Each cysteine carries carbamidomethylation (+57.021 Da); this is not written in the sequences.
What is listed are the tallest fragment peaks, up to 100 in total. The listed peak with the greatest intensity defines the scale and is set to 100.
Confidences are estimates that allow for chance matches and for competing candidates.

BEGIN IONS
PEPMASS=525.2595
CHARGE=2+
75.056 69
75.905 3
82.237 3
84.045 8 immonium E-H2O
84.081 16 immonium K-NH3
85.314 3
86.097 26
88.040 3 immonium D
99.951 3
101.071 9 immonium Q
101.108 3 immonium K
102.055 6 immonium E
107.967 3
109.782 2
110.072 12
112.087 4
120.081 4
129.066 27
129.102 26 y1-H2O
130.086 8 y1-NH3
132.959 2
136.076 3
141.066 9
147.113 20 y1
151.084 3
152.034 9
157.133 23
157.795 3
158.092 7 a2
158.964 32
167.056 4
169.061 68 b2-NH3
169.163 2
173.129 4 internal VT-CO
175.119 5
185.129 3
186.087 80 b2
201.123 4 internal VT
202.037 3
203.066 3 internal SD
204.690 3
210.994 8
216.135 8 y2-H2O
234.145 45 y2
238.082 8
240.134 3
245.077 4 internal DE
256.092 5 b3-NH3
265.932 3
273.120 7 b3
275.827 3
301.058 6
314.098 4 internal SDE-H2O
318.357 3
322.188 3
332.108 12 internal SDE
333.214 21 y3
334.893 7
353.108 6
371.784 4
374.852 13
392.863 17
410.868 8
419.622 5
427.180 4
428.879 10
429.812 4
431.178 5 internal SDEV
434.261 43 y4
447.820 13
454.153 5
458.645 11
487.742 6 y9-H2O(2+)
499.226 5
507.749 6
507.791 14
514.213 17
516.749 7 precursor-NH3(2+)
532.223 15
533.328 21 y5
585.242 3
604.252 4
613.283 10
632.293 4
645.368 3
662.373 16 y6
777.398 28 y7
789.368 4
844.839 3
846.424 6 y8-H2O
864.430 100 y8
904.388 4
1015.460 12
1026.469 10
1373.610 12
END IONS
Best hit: GQSDEVTVSK
Confidence in the match: very high
Modifications: none; Mass error: +0.7 ppm; Share of listed intensity explained: 53%; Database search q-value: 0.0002; Source protein: Glucose/ribitol dehydrogenase family protein (sdr-1, A0A060HH82); Protein positions: 268-277; Stretches of unproven order: G1-Q2

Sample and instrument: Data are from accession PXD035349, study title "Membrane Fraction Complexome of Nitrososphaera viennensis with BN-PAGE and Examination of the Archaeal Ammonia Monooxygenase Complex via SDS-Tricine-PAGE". Organism(s): Nitrososphaera viennensis EN76. The protease here was trypsin. These spectra were measured on Q Exactive HF. Note that fragments of known charge are reported as if singly charged.